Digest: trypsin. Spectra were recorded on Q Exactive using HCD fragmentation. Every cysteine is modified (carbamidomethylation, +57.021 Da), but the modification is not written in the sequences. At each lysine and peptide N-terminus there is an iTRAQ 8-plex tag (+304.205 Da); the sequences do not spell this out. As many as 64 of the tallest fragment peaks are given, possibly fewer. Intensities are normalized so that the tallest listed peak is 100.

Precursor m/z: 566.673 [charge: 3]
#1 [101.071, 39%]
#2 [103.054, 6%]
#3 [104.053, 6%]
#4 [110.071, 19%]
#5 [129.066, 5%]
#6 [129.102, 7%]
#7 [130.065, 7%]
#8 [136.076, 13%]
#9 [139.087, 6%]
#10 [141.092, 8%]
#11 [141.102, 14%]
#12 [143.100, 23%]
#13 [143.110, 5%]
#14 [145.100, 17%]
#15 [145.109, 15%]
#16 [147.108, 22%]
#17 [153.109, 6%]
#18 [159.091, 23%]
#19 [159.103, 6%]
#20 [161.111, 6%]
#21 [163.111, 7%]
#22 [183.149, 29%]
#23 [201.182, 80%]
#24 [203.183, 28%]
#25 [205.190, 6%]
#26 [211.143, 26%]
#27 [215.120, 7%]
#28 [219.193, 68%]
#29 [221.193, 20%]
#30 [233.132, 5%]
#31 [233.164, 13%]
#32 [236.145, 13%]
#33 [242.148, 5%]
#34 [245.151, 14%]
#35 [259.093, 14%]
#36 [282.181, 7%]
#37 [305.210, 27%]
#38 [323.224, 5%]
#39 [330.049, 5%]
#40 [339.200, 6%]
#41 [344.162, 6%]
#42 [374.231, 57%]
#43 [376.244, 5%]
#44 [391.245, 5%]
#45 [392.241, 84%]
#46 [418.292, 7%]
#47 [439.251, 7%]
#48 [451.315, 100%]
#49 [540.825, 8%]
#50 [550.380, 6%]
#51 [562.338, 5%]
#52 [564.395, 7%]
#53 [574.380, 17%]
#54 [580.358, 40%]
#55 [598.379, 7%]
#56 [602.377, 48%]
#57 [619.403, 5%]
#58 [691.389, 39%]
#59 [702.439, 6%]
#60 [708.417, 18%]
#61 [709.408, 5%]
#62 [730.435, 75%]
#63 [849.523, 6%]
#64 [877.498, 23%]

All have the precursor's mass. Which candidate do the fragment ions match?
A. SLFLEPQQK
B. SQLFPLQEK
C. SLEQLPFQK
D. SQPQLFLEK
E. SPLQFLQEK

SPLQFLQEK, candidate E. Per candidate, the matched b and y ions number 2 for A, 5 for B, 2 for C, 3 for D and 7 for E.

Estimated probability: 99%
Annotation: 101.071 = imm. Q, 305.210 = intact tag, 339.200 = PLQ internal, 392.241 = b1, 451.315 = y1, 574.380 = a3, 580.358 = y2, 602.377 = b3, 691.389 = y3-NH3, 702.439 = a4, 708.417 = y3, 730.435 = b4, 877.498 = b5